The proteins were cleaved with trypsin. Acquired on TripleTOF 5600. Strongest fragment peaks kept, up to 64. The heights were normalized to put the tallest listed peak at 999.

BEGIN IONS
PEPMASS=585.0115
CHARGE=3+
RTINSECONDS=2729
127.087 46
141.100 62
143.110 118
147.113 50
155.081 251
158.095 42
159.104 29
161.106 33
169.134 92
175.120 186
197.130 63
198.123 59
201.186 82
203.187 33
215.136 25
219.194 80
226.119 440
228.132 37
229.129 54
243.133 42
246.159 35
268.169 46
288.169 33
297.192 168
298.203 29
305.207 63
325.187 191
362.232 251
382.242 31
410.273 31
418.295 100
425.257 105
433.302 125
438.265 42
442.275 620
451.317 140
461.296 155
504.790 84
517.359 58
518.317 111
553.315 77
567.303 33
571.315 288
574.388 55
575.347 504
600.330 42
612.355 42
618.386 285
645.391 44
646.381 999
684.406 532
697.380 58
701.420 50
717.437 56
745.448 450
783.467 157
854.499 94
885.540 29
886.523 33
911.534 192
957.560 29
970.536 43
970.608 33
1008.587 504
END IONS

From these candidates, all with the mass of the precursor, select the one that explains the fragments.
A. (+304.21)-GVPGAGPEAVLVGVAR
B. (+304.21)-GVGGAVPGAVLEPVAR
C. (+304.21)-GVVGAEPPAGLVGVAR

B ((+304.21)-GVGGAVPGAVLEPVAR). Compare the matched b and y ions: 4 for A, 16 for B and 4 for C.

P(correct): 0.99
What each peak is:
- int PG-28, 127.087
- int PG, 155.081
- y1-17, 158.095
- y1, 175.120
- int LE-28, 215.136
- int PGA, 226.119
- int GAV, 228.132
- y2-17, 229.129
- int LE, 243.133
- y2, 246.159
- int GAVP, 325.187
- b1, 362.232
- y4-17, 425.257
- a2, 433.302
- y4, 442.275
- b2, 461.296
- y10^2, 504.790
- b3, 518.317
- y5-18, 553.315
- y5, 571.315
- b4, 575.347
- a5, 618.386
- b5, 646.381
- y6, 684.406
- b6, 745.448
- y7, 783.467
- y8, 854.499
- y9, 911.534
- y10, 1008.587